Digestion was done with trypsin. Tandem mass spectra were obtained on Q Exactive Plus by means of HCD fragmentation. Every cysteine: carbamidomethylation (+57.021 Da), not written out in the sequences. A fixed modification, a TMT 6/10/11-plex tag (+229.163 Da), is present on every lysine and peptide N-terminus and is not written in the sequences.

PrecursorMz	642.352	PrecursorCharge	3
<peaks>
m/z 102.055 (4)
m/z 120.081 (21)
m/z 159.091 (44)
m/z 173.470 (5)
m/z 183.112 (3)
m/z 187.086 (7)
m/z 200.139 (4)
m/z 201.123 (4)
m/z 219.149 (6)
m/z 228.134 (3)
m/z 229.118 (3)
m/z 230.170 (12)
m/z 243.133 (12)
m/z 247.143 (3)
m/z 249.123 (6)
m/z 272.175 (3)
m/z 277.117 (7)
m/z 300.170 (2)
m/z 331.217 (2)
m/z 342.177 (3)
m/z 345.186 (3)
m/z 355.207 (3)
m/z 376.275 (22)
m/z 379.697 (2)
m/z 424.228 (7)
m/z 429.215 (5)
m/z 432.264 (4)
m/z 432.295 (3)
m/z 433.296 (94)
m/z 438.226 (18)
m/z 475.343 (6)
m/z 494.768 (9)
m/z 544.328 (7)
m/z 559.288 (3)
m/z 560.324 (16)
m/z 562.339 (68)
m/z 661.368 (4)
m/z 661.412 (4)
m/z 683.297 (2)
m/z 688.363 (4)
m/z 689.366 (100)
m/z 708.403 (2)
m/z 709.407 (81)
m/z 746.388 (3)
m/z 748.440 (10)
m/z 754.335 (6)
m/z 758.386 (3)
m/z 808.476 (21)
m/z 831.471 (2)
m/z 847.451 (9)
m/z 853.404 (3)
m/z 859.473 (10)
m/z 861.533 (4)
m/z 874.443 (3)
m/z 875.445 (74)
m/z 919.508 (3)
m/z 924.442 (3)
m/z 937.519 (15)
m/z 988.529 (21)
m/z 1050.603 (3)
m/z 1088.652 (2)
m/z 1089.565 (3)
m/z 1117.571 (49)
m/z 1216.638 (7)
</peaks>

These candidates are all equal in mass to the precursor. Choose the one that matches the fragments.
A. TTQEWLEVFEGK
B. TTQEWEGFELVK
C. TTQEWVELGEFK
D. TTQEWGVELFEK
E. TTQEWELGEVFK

TTQEWLEVFEGK, labeled A.

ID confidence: secure
Explained peaks: 376.28 is y1, 433.30 is y2, 562.34 is y3, 709.41 is y4, 355.21 is y4²⁺, 808.48 is y5, 937.52 is y6, 1050.60 is y7, 331.22 is b1, 432.26 is b2, 560.32 is b3, 689.37 is b4, 875.45 is b5, 988.53 is b6, 1117.57 is b7, 1216.64 is b8, 544.33 is y3-H2O, 919.51 is y6-H2O, 661.37 is a4, 847.45 is a5, 201.12 is int. EV-CO, 219.15 is int. VF-CO, 229.12 is int. EV, 243.13 is int. LE, 247.14 is int. VF, 249.12 is int. FE-CO, 272.18 is int. WL-CO, 277.12 is int. FE, 300.17 is int. WL, 429.22 is int. EWL, 102.06 is E immonium, 120.08 is F immonium, 159.09 is W immonium, 230.17 is cleaved tag